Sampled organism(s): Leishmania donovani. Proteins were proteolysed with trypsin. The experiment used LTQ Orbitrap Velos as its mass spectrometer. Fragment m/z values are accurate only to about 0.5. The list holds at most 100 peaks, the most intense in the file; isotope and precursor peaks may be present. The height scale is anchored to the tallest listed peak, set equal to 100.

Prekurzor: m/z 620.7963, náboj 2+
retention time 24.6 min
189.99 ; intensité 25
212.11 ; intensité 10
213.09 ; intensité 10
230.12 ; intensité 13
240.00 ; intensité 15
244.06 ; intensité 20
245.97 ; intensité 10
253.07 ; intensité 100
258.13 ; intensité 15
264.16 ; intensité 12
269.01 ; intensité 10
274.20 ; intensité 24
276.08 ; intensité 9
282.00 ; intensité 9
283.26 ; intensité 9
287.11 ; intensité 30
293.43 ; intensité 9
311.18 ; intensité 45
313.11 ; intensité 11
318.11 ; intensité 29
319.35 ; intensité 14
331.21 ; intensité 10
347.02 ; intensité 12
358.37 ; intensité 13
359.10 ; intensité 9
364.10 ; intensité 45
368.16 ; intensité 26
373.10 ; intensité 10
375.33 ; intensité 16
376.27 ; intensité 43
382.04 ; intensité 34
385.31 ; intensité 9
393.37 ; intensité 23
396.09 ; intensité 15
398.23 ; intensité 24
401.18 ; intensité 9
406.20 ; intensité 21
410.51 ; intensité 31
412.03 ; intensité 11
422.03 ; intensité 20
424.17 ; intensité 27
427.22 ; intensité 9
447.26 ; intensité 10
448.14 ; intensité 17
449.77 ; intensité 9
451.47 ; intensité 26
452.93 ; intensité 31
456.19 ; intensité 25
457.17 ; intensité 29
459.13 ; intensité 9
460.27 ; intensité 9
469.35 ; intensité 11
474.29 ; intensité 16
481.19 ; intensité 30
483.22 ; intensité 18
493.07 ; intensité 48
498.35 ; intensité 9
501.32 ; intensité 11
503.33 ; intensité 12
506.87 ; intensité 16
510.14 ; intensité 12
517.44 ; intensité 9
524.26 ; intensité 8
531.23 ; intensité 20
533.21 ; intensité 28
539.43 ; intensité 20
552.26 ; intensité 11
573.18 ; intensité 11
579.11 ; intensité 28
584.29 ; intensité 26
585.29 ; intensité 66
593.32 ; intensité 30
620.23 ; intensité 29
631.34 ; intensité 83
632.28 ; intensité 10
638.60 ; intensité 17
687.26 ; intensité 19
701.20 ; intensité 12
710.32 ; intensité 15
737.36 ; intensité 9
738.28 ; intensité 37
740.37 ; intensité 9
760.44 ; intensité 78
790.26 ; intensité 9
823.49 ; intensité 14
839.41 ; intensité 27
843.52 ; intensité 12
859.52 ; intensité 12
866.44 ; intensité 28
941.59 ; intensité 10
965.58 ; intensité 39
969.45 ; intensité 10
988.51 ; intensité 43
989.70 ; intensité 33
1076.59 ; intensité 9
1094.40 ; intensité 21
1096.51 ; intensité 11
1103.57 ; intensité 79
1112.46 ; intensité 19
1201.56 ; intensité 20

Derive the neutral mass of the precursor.
Neutral mass = 2 × (m/z − 1.00728) = 1239.578 Da.

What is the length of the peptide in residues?
Length: 11 residues.

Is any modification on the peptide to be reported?
None.

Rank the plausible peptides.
{"HDEVEGAQVEK": 0.99}

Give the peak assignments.
m/z 276.08: y2
m/z 375.33: y3
m/z 503.33: y4
m/z 631.34: y6
m/z 760.44: y7
m/z 859.52: y8
m/z 988.51: y9
m/z 1103.57: y10
m/z 552.26: y10^2
m/z 253.07: b2
m/z 382.04: b3
m/z 481.19: b4
m/z 738.28: b7
m/z 866.44: b8
m/z 965.58: b9
m/z 1094.40: b10
m/z 258.13: y2-H2O
m/z 364.10: b3-H2O
m/z 632.28: y6 isotope
m/z 989.70: y9 isotope

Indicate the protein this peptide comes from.
Uncharacterized protein (CGC21_9875, A0A3S7WRX1), residues 351 to 361 (not unique: other genes encoding it, 2).

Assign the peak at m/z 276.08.
That's y2 at m/z 276.08, in other words the last 2 residues (EK), charge 1+.